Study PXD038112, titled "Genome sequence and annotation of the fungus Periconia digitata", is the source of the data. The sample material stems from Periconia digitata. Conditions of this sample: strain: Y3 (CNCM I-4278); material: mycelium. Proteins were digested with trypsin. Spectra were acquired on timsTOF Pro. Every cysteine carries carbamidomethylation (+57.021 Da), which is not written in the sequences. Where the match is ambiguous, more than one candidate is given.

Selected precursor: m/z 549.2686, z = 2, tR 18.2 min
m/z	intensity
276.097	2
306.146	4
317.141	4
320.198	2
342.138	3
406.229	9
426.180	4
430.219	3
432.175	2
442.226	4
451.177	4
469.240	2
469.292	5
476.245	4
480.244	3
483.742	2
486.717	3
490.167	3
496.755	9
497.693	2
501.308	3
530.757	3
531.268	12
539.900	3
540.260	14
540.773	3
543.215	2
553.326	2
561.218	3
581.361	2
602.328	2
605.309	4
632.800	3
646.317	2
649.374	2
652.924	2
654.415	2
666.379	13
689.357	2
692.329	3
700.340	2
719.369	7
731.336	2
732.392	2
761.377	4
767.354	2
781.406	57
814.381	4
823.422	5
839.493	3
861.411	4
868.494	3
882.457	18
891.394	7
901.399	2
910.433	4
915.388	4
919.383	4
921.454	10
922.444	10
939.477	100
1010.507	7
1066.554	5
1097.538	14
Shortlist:
#1 SAGTDFISATK	0.99
Mods: none | Molecular formula: C47H76N12O18 | Monoisotopic mass: 1096.5401 Da | Share of listed intensity explained: 56% | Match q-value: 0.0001 | Source protein: Methyltransferase domain-containing protein (PDIGIT_LOCUS4448, A0A9W4U9A0) | Residues: 8-18 | Species: Periconia digitata
Assigned peaks: 406.229 is y(4), 666.379 is y(6), 781.406 is y(7), 882.457 is y(8), 939.477 is y(9), 1010.507 is y(10), 317.141 is b(4), 432.175 is b(5), 692.329 is b(7), 501.308 is y(5)-H2O, 921.454 is y(9)-H2O, 922.444 is y(9)-NH3, 496.755 is y(10)-H2O(2+), 540.773 is precursor-NH3(2+)